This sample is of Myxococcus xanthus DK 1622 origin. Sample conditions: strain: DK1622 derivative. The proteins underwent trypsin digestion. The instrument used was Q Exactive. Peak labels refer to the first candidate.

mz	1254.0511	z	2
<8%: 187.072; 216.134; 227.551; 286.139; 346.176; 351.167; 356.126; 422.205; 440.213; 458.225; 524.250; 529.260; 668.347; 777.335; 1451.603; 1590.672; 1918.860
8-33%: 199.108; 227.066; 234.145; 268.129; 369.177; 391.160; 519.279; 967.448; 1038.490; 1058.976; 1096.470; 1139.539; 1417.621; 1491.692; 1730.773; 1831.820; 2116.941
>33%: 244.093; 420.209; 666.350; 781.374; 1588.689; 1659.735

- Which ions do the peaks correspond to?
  [(187.072, "int GE"), (199.108, "int PT"), (216.134, "y2-H2O"), (227.066, "b2-NH3"), (234.145, "y2"), (244.093, "b2"), (268.129, "int PTS-H2O"), (286.139, "int PTS"), (346.176, "int FPT"), (391.160, "b3"), (420.209, "y4"), (458.225, "int PTSTA"), (519.279, "y5"), (529.260, "int PTSTAA"), (666.350, "y6"), (777.335, "b7"), (781.374, "y7"), (967.448, "y8"), (1038.490, "y9"), (1058.976, "y20++"), (1139.539, "y10"), (1417.621, "y12"), (1451.603, "b14-H2O"), (1588.689, "y14"), (1659.735, "y15"), (1730.773, "y16"), (1831.820, "y17"), (1918.860, "y18"), (2116.941, "y20")]

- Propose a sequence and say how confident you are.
  DQFPTSTAAGNYDTAWDFVGESK (99%)

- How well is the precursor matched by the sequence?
  The theoretical value, m/z 1254.0535, yields a relative error of -1.9 ppm.